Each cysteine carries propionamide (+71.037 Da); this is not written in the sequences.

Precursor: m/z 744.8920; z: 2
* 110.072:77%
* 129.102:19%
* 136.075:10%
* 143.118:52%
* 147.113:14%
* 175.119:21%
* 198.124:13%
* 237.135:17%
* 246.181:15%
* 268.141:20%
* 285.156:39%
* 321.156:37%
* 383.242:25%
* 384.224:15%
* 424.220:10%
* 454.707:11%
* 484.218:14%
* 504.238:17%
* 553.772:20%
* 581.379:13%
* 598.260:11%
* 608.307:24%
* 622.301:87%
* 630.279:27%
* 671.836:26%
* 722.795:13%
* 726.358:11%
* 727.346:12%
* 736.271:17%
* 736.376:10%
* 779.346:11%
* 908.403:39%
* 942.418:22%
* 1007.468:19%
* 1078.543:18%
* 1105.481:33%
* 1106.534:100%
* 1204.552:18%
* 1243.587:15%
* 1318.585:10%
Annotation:
mz,ion
147.113,y(1)
246.181,y(2)
383.242,y(3)
581.379,y(5)
268.141,b(2)
908.403,b(8)
454.707,b(8)^2
1007.468,b(9)
504.238,b(9)^2
1106.534,b(10)
553.772,b(10)^2
1243.587,b(11)
622.301,b(11)^2
671.836,b(12)^2
129.102,y(1)-18
1078.543,a(10)
736.376,parent-17^2
237.135,internal VH
110.072,H immonium
Putative peptide: (-18.01)-ERHPGSFDVVHVK
Posterior probability: 50%

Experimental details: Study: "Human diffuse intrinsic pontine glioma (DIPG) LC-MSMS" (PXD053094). organism=Homo sapiens. Proteins were proteolysed with trypsin. Recorded with HCD fragmentation (instrument: Q Exactive HF).